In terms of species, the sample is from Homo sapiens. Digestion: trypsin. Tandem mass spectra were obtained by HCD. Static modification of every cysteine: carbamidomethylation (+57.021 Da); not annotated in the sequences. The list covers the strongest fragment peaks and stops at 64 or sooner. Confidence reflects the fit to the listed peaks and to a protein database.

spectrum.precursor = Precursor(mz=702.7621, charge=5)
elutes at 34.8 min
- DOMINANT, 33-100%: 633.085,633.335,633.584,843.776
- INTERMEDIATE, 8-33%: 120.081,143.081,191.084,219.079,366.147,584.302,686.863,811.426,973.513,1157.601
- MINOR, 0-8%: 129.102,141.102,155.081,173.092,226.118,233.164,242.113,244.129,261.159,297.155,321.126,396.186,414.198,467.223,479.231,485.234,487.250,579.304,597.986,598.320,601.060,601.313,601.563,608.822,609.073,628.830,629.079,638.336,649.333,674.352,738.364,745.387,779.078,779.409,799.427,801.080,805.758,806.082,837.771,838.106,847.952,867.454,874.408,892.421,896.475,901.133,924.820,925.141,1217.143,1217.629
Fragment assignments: {"120.081": "imm. F", "129.102": "y1-H2O", "191.084": "a2", "219.079": "b2", "226.118": "int. TAA-H2O", "244.129": "int. TAA", "366.147": "b3", "479.231": "b4", "487.250": "int. PSSSK", "579.304": "y10²⁺", "584.302": "int. PPSSSK", "597.986": "y16³⁺", "598.320": "y16³⁺ isotope", "686.863": "y12²⁺", "779.078": "y22³⁺", "779.409": "y22³⁺ isotope", "799.427": "y14²⁺", "811.426": "y23³⁺", "843.776": "y24³⁺", "847.952": "y15²⁺", "867.454": "y25³⁺", "892.421": "b9-H2O", "896.475": "y16²⁺", "901.133": "y26³⁺", "924.820": "y27³⁺", "973.513": "y18²⁺", "1157.601": "y10"}
Peptide candidates:
1. SMFLSTAATAPPSSSKPGPPPQSKPNSSFRPPQK (very likely)
Modifications: none
Monoisotopic mass: 3508.7773 Da
Intensity explained: 44%
Bond coverage: 15 of 33
Organism: Homo sapiens
Neutral mass: 3508.774 Da